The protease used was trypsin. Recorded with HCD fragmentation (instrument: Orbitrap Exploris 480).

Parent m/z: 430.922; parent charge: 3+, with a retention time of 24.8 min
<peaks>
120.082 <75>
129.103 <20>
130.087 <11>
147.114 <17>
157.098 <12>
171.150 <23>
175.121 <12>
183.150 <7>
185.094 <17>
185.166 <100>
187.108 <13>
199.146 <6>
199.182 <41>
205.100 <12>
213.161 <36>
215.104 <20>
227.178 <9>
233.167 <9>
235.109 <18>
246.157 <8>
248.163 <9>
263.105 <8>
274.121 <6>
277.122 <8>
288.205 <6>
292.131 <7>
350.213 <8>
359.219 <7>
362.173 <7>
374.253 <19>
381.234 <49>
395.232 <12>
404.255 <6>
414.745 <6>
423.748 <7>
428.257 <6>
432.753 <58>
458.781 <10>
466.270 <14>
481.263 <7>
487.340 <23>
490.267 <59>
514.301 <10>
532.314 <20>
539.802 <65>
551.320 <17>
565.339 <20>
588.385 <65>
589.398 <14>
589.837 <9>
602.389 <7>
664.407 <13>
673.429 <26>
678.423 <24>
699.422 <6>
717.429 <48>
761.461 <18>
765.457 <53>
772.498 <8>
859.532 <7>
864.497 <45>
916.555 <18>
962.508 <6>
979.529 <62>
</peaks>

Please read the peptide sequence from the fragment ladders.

Neutral mass 1289.744 Da (precursor m/z 430.922, 3+).

Reading from the C-terminal end, the y series starts at water plus a proton (19.018):
y1 175.121: +156.103 = R
y2 246.157: +71.036 = A
y3 374.253: +128.096 = K
y4 487.340: +113.087 = L/I
y5 588.385: +101.045 = T
y6 717.429: +129.044 = E
y7 864.497: +147.068 = F
y8 979.529: +115.032 = D
Last y ion to whole peptide (MH+): 311.22 = a stretch that the mass alone does not identify

From these steps alone: [311.22 Da]DFETLKAR. I and L are not distinguished.

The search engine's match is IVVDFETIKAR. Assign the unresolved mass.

The gap of 311.22 is IVV, calculated 311.221.
The peptide's calculated mass is 1289.734 Da.

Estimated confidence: 0.99
Peak identities: 120.082 immonium F; 171.150 VV-CO internal; 175.121 y1; 185.166 a2; 187.108 VD-CO internal; 199.146 VV internal; 213.161 b2; 215.104 VD internal; 235.109 DF-CO internal; 246.157 y2; 263.105 DF internal; 277.122 FE internal; 350.213 y6-H2O++; 359.219 y6++; 362.173 VDF internal; 374.253 y3; 423.748 y7-H2O++; 432.753 y7++; 481.263 y8-H2O++; 487.340 y4; 490.267 y8++; 514.301 b9-H2O++; 539.802 y9++; 588.385 y5; 699.422 y6-H2O; 717.429 y6; 864.497 y7; 962.508 y8-NH3; 979.529 y8
Probable second peptide in the scan: VPLFIGSK (2+, m/z 430.77): 147.114 y1; 404.255 y4; 551.320 y5; 664.407 y6; 761.461 y7